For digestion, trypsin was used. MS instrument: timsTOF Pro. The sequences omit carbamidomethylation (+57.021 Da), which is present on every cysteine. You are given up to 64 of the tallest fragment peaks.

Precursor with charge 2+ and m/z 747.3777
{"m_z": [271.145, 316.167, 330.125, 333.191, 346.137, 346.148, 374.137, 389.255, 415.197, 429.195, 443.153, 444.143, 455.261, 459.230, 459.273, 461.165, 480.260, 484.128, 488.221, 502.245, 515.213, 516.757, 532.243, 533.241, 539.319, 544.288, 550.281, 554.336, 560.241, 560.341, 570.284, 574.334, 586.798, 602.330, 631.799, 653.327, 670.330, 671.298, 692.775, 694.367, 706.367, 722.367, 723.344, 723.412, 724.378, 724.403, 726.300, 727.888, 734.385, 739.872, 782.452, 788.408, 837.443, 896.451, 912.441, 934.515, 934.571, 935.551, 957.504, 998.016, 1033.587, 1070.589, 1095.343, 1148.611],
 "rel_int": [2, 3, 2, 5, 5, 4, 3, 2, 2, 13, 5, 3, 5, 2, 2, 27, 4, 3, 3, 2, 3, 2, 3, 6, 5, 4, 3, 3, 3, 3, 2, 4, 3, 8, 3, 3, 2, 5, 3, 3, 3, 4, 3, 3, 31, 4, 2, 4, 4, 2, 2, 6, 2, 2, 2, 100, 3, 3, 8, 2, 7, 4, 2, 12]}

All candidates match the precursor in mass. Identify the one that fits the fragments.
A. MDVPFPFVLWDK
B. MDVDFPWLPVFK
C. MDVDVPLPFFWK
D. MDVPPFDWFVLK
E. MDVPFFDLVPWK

Result: C, MDVDVPLPFFWK.

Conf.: 0.99
Peak annotations:
y2-NH3 316.167
y2 333.191
b3 346.148
int(DVDV) 429.195
b4-H2O 443.153
int(PLPF) 455.261
b4 461.165
y3 480.260
a5 532.243
b5 560.241
int(PLPFF) 602.330
y5 724.378
int(PLPFFW) 788.408
y7 934.515
y8 1033.587
y9 1148.611